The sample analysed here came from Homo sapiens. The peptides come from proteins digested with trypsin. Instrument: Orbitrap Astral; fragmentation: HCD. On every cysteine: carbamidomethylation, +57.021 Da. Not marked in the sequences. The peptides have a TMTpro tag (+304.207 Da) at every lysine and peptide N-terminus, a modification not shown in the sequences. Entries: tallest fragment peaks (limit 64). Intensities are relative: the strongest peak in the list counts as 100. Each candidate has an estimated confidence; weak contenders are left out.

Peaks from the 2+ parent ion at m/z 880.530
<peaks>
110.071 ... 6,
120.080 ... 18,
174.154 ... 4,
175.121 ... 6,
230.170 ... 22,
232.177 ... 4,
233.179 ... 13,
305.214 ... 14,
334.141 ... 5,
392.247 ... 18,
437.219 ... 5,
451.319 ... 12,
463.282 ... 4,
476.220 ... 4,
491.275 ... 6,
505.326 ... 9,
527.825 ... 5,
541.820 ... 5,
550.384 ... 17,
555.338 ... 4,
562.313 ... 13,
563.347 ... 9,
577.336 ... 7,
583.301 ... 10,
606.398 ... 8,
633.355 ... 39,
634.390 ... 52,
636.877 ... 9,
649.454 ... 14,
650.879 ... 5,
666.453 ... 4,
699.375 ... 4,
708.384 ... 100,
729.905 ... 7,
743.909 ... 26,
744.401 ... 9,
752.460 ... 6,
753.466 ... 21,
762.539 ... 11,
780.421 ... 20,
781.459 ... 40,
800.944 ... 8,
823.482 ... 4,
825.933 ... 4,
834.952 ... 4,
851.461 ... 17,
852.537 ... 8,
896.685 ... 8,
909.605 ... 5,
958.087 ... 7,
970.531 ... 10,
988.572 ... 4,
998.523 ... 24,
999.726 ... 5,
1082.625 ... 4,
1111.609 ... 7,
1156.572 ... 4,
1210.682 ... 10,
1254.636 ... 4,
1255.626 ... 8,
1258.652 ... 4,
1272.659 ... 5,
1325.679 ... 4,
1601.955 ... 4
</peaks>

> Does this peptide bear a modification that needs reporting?
No, there is none to report.

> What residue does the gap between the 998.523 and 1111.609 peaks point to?
Observed difference: 113.086. Matching residue: leucine or isoleucine (L/I). Residue mass: 113.084.

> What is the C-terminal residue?
Residue: lysine (K).

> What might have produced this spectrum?
GEAAFAFIVVK
P(correct): 99%
Also possible: none in contention

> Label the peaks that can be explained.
{"451.319": "y1", "550.384": "y2", "649.454": "y3", "762.539": "y4", "909.605": "y5", "491.275": "b2", "562.313": "b3", "633.355": "b4", "780.421": "b5", "851.461": "b6", "998.523": "b7", "1111.609": "b8", "1210.682": "b9", "463.282": "a2", "970.531": "a7", "437.219": "AFAF internal", "120.080": "imm. F", "305.214": "intact tag"}

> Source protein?
Acetyl-coenzyme A synthetase 2-like, mitochondrial (ACSS1, Q9NUB1), residues 589 to 599.

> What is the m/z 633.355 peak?
The annotation at m/z 633.355 is b4, which stands for the first 4 residues (GEAA), charge 1+.